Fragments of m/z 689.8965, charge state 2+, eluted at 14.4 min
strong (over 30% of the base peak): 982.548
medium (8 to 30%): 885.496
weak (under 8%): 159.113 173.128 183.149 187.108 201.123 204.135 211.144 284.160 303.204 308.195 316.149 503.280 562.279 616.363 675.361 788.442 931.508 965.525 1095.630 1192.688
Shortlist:
  SVPLPPLILNC(cam)R (0.99)
Mods: carbamidomethylation on C11 | Calculated mass: 1377.7802 Da | Precursor error: -1.3 ppm | Share of listed intensity explained: 88% | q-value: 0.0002 | Precursor neutral mass: 1377.778 Da
Assignments:
m/z 982.548: y8
m/z 885.496: y7
m/z 183.149: internal PL-CO
m/z 211.144: internal PL
m/z 1192.688: y10
m/z 159.113: a2
m/z 284.160: b3
m/z 675.361: y5
m/z 788.442: y6
m/z 562.279: y4
m/z 965.525: y8-NH3
m/z 1095.630: y9
m/z 187.108: b2
m/z 308.195: internal PLP

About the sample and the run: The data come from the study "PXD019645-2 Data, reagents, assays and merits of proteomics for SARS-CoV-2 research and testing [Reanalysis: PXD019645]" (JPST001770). The study provides deep-scale proteomes of cell lines used in SARS-CoV-2 research (Calu-3, Caco-2, ACE2-transfected A549 and Vero E6) and follows proteome changes in Vero E6 cells on viral infection. It also builds spectral libraries for DIA and PRM assays of SARS-CoV-2 proteins. Proteolysis: trypsin. The mass spectrometer used for acquisition was Orbitrap Fusion Lumos.